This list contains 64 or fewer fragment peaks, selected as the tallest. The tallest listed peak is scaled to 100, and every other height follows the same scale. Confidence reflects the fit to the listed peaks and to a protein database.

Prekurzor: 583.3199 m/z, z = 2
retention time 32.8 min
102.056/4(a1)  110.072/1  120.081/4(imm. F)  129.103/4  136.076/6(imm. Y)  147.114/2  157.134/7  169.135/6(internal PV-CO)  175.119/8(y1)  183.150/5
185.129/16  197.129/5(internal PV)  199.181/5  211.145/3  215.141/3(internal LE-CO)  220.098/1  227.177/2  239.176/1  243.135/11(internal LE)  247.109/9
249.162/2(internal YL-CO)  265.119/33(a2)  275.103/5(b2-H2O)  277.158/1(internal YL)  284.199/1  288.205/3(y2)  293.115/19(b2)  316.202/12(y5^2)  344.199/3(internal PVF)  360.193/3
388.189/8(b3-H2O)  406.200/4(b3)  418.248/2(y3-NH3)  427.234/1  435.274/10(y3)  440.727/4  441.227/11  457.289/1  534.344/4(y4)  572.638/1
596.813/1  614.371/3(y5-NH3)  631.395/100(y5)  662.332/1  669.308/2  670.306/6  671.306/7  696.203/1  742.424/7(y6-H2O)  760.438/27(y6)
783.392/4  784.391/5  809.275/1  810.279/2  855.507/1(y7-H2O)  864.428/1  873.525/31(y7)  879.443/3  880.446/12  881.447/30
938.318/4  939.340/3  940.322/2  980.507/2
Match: EYLEPVFIR (prob. 99%)
Modified residues: none | Molecular formula: C56H84N12O15 | Theoretical neutral mass: 1164.6179 Da | Mass error: +6.3 ppm | Bonds covered: 7 of 8 | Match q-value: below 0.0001 | Measured neutral mass: 1164.625 Da

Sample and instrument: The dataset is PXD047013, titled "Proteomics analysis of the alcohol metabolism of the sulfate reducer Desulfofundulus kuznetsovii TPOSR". The sample is from Desulfofundulus sp. TPOSR. Conditions of this sample: strain: TPOSR (DSM 110707); genome: GCF_011393055.1; material: cells; treatment: lactate (20 mM) as electron donor; time: mid-exponential phase. Enzyme used for proteolysis: trypsin. Measured on Orbitrap Exploris 480 (HCD).